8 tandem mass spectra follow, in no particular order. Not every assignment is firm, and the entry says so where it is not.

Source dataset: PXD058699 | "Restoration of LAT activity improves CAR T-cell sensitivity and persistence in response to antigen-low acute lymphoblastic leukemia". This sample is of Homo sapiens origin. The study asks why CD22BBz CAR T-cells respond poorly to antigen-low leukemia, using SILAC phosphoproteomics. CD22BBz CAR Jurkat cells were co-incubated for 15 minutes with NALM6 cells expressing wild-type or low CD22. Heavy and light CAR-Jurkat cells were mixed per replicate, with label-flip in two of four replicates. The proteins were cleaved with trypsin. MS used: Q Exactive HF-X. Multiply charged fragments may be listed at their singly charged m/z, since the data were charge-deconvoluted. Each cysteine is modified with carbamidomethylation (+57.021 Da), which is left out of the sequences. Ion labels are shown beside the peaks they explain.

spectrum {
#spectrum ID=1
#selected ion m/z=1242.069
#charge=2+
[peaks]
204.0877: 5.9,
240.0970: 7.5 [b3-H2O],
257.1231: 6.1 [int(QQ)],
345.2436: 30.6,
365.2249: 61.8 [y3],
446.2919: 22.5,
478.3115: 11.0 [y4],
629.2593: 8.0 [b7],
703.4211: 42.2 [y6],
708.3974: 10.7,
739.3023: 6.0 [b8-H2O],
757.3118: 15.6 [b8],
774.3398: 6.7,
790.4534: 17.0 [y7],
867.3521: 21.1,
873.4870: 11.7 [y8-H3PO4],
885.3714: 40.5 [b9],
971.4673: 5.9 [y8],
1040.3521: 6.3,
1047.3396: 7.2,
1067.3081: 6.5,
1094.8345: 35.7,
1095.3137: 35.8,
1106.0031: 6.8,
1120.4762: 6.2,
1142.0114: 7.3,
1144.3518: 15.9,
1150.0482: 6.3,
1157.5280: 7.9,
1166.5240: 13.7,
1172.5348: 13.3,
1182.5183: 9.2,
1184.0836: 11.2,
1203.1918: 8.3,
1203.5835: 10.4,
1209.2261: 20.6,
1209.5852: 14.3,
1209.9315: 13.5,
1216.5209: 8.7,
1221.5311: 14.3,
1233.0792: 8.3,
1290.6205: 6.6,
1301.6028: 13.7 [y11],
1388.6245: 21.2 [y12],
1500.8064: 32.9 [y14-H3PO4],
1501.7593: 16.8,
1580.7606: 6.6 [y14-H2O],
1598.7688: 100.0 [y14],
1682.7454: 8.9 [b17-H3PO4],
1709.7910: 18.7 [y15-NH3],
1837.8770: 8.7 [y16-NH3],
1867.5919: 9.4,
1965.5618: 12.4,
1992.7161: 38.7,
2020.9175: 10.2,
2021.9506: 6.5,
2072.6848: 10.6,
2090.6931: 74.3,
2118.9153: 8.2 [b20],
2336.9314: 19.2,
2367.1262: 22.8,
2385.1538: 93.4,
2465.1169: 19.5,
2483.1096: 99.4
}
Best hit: AEGGQGEQQPLSGSWT[+79.9663]SPQLPSR[+6.0201]
Assignment confidence: 90%
Lower-ranked matches: AEGGQGEQQPLSGSWTS[+79.9663]PQLPSR[+6.0201] [10%]
The site of the modification is ambiguous.

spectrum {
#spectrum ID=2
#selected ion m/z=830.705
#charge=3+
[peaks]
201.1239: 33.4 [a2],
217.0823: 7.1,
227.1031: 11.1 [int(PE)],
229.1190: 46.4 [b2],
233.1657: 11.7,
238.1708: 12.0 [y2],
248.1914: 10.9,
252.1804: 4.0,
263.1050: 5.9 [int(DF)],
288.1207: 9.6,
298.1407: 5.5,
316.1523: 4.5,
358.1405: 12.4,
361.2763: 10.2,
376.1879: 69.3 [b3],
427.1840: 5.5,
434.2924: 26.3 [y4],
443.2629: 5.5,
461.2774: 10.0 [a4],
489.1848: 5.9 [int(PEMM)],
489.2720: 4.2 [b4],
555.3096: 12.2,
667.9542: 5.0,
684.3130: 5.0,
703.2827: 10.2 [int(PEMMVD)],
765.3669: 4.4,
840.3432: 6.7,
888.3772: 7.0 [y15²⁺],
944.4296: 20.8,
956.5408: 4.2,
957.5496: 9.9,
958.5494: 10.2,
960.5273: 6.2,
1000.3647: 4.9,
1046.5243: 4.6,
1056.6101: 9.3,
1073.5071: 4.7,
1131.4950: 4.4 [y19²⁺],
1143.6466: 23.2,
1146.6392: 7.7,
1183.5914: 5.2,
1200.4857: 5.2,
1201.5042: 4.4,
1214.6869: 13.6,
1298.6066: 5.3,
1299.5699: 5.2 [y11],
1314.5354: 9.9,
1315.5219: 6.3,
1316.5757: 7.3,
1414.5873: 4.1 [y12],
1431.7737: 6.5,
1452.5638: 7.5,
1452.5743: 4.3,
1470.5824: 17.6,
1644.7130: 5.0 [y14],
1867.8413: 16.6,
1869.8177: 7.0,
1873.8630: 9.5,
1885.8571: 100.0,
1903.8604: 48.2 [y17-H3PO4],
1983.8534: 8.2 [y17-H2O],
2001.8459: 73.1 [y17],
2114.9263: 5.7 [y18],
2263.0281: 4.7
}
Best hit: LDFLPEMMVDHCSLNSS[+79.9663]PVSK[+4.0251]
Assignment confidence: 40%
Lower-ranked matches: LDFLPEMMVDHCS[+79.9663]LNSSPVSK[+4.0251] [30%]; LDFLPEMMVDHCSLNS[+79.9663]SPVSK[+4.0251] [20%]
The site of the modification is ambiguous.

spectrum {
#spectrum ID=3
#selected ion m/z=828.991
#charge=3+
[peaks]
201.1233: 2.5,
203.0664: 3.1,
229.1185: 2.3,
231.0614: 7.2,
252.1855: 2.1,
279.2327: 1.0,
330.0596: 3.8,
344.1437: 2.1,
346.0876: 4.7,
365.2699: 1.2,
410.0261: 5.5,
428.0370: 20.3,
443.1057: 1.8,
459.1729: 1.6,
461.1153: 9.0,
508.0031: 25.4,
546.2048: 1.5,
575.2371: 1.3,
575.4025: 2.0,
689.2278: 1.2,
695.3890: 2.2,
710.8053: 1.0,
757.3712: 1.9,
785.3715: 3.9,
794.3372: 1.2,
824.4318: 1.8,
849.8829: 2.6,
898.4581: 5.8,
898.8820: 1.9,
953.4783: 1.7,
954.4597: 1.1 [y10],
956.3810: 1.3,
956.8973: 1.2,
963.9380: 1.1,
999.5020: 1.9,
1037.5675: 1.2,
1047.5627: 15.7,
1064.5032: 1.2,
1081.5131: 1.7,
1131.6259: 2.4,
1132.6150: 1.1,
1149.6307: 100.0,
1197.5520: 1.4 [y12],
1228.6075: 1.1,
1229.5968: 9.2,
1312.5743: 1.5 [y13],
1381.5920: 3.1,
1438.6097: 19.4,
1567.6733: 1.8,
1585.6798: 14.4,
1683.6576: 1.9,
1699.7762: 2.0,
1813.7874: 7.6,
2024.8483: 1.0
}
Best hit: S[+79.9663]EDVM[+15.9949]DLTEGDNEASAS[+79.9663]APPAAK[+4.0251]
Assignment confidence: 35%
Lower-ranked matches: S[+79.9663]EDVM[+15.9949]DLTEGDNEAS[+79.9663]ASAPPAAK[+4.0251] [15%]; SEDVM[+15.9949]DLT[+79.9663]EGDNEASAS[+79.9663]APPAAK[+4.0251] [5%]
The site of the modification is ambiguous.

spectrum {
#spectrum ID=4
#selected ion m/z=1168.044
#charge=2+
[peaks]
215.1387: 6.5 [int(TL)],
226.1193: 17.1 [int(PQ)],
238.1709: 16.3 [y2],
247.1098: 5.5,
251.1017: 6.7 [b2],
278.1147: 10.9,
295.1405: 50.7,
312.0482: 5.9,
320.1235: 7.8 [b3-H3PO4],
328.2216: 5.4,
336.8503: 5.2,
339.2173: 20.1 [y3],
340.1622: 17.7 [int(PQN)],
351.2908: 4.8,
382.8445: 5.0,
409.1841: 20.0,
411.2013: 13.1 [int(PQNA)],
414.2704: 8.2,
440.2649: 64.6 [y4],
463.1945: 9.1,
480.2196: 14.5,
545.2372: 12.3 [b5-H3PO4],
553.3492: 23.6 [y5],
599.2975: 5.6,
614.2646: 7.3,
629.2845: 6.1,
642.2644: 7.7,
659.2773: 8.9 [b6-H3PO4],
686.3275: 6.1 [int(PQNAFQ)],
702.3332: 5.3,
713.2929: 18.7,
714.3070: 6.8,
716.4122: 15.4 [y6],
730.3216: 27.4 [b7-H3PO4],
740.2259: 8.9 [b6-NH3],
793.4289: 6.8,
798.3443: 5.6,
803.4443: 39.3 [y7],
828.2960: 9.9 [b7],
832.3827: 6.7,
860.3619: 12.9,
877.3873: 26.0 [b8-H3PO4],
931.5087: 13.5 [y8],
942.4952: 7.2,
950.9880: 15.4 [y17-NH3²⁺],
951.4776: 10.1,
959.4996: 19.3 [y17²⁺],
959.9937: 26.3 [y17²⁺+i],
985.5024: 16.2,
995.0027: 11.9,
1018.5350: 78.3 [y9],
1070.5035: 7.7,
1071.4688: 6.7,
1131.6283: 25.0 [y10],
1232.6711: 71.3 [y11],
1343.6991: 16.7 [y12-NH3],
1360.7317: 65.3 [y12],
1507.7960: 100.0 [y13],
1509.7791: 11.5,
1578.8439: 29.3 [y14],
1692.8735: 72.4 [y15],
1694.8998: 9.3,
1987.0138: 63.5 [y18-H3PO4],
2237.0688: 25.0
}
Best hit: SYS[+79.9663]PQNAFQTLSQSYITTSK[+4.0251]
Assignment confidence: 95%

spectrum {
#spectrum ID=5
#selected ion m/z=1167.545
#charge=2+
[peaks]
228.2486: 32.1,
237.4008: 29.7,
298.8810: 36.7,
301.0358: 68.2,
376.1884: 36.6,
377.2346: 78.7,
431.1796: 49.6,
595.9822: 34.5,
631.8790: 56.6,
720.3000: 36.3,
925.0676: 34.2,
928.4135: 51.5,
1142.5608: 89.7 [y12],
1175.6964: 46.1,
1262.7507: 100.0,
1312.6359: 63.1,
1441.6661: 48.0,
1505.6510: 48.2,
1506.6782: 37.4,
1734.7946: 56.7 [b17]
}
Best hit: NNDEGSLDIYAGLDSAVSDSASK[+6.0201]
Assignment confidence: 30%

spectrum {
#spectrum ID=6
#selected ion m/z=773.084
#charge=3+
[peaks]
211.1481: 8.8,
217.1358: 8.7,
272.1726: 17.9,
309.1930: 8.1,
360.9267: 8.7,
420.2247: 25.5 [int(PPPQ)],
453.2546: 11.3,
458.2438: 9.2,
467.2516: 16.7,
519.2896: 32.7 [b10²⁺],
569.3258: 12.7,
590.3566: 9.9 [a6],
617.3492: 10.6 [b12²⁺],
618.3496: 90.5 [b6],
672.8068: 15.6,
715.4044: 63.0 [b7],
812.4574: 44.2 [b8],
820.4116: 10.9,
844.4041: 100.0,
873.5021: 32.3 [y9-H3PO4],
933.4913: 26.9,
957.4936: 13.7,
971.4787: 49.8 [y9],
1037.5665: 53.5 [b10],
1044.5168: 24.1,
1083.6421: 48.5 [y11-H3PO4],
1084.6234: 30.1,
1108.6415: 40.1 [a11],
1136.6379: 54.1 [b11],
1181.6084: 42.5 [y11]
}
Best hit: AGR[+6.0201]PVMPPPQVPLPTSSIS[+79.9663]PAK[+4.0251]
Assignment confidence: 60%
Lower-ranked matches: AGR[+6.0201]PVMPPPQVPLPTSS[+79.9663]ISPAK[+4.0251] [10%]; AGR[+6.0201]PVMPPPQVPLPTS[+79.9663]SISPAK[+4.0251] [10%]
The site of the modification is ambiguous.

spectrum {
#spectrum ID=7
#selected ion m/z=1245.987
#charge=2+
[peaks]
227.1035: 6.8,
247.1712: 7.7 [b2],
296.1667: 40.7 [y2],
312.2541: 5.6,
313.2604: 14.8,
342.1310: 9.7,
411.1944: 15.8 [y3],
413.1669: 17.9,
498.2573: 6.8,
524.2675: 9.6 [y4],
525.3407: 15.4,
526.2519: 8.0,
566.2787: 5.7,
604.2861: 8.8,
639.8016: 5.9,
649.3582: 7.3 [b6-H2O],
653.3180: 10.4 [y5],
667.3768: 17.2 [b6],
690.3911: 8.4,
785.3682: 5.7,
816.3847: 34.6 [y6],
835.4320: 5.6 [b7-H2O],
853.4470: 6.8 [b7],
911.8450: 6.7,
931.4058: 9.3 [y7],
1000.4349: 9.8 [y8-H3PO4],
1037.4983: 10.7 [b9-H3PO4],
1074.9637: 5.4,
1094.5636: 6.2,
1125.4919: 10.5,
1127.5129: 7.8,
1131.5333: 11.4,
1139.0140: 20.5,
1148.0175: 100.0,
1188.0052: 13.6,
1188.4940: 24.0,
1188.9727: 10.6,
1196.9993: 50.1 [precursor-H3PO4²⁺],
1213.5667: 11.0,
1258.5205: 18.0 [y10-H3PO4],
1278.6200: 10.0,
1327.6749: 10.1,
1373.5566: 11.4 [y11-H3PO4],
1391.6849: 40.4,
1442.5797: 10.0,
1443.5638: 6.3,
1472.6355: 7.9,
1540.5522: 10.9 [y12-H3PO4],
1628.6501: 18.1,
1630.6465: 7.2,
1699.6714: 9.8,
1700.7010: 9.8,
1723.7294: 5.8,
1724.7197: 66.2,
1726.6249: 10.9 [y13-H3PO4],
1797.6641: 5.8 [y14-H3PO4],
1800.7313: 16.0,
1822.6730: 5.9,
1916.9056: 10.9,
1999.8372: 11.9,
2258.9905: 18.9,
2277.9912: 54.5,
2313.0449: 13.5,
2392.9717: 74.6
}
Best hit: K[+4.0251]NTFTAWS[+79.9663]DEES[+79.9663]DYEIDDR[+6.0201]
Assignment confidence: 99%

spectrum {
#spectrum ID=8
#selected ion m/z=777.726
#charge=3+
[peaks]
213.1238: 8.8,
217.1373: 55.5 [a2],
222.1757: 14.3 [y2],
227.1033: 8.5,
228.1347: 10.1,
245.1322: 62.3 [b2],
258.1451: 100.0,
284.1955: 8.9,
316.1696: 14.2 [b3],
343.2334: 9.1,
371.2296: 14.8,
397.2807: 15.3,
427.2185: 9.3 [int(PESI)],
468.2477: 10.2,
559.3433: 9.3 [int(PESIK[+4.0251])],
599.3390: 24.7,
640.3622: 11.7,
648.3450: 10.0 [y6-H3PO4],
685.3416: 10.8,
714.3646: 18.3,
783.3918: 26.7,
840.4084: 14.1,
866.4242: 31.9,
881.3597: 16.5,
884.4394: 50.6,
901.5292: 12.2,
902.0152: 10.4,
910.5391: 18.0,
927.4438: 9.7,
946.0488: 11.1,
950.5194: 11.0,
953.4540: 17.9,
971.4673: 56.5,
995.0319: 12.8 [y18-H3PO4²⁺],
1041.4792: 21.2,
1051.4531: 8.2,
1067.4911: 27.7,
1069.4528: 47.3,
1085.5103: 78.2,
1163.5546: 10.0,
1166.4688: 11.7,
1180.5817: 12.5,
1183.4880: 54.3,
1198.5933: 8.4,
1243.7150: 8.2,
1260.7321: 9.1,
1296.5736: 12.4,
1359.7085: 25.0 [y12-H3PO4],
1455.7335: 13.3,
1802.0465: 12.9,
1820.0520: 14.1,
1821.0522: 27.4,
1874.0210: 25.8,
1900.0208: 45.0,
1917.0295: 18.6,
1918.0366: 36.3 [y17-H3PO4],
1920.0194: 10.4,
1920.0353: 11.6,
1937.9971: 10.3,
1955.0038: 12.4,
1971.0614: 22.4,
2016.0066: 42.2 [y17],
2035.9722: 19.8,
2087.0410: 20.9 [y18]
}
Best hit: LMAPESIK[+4.0251]PLTTS[+79.9663]K[+4.0251]S[+79.9663]DLEAK[+4.0251]
Assignment confidence: 15%
Lower-ranked matches: LMAPESIK[+4.0251]PLTT[+79.9663]SK[+4.0251]S[+79.9663]DLEAK[+4.0251] [10%]; LMAPESIK[+4.0251]PLT[+79.9663]TSK[+4.0251]S[+79.9663]DLEAK[+4.0251] [10%]
The site of the modification is ambiguous.